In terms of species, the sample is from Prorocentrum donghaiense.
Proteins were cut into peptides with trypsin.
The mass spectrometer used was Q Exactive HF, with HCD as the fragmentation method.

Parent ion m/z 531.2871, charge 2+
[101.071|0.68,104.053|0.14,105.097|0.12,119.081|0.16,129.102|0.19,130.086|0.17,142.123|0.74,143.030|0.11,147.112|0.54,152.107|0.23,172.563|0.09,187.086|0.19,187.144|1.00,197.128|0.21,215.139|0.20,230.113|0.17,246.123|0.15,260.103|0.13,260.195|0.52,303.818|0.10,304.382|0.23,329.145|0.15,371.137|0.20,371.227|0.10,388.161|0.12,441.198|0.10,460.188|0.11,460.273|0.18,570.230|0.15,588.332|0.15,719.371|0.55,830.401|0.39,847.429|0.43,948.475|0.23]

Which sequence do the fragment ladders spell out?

The neutral mass calculated from the precursor m/z 531.2871 and charge 2+ is 1060.560 Da.

Start at 19.018 (water plus a proton) and follow the y series from the C-terminus:
y1 147.112: +128.094 = K
y2 260.195: +113.083 = L/I
y4 460.273: +200.078 = possibly A + E, or C + P (order not shown)
y5 588.332: +128.059 = Q
y6 719.371: +131.039 = M
y7 847.429: +128.058 = Q
y8 948.475: +101.046 = T
The whole peptide (MH+) lies 113.09 above the last y ion, matching L/I

Sequence with mass gaps: LTQMQ[gap 200.078]LK. Each L may be isoleucine.

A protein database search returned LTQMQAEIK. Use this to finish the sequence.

200.078 Da is AE, whose residues add up to 200.080.
Its calculated mass is 1060.559 Da, and the precursor gives 1060.560.

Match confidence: 0.99
Peak identities:
- y1+ +K, 147.11
- y2+ +I, 260.20
- y4+ +AE, 460.27
- y5+ +Q, 588.33
- y6+ +M, 719.37
- y7+ +Q, 847.43
- y8+ +T, 948.48
- b2+ +LT, 215.14
- y1-H2O+, 129.10
- y1-NH3+, 130.09
- y3-H2O+, 371.23
- y7-NH3+, 830.40
- b2-H2O+, 197.13
- a2+, 187.14
- int TQ, 230.11
- int QM, 260.10
- int QAE, 329.15
- int QMQ, 388.16
- Q immonium, 101.07
- M immonium, 104.05